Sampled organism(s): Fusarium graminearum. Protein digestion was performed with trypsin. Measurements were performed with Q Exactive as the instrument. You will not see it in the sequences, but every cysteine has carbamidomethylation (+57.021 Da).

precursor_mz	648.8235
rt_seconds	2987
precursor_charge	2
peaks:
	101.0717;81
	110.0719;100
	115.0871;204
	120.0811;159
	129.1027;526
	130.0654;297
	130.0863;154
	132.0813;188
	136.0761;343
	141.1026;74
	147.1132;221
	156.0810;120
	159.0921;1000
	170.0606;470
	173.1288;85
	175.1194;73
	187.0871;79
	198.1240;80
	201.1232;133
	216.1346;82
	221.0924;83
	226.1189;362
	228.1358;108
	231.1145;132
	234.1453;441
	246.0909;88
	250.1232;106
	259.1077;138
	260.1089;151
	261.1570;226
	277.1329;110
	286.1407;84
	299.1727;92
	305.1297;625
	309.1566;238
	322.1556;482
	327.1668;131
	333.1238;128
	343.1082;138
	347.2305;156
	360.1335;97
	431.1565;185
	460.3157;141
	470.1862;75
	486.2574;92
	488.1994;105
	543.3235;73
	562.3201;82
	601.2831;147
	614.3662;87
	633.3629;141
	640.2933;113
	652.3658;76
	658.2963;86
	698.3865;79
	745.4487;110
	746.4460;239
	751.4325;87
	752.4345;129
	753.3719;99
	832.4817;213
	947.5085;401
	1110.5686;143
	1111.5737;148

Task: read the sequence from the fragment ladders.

Precursor m/z 648.8235 at 2+ works out to 1295.632 Da neutral mass.

y ladder from the C-terminus, baseline water + proton = 19.018:
y1 147.1132: +128.0954 = K
y2 234.1453: +87.0321 = S
y3 347.2305: +113.0852 = L/I
y4 460.3157: +113.0852 = L/I
y? 745.4487: +285.1330 = a gap (could be E + R, or V + W, in either order)
y? 832.4817: +87.0330 = S
y? 947.5085: +115.0268 = D
y? 1110.5686: +163.0601 = Y
Whole peptide (MH+) minus the last y ion: 186.07 = W

The steps fix WYDS{285.1330}LLSK, where a mass stands for residues that they leave open. Each L may be isoleucine.

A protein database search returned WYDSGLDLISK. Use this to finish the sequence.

285.1330 Da is GLD, whose residues add up to 285.132.
Calculated mass 1295.640 Da; observed 1295.632 Da.

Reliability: 90%
Fragment matches: imm W at 159.0921, y1-H2O at 129.1027, a2 at 322.1556, y2 at 234.1453, y9 at 947.5085, imm Y at 136.0761, y1 at 147.1132, y8 at 832.4817, y3 at 347.2305, y1-NH3 at 130.0863, y10+i at 1111.5737, y10 at 1110.5686, y4 at 460.3157, y7 at 745.4487, int. GLD at 286.1407, y2-H2O at 216.1346
Likely co-fragmented peptide: QCALGAGLPQTVIATTVNK/3 at m/z 648.02, with y2 at 261.1570, b3 at 360.1335, y5 at 562.3201, b6 at 601.2831, y6 at 633.3629, b7 at 658.2963, y7 at 746.4460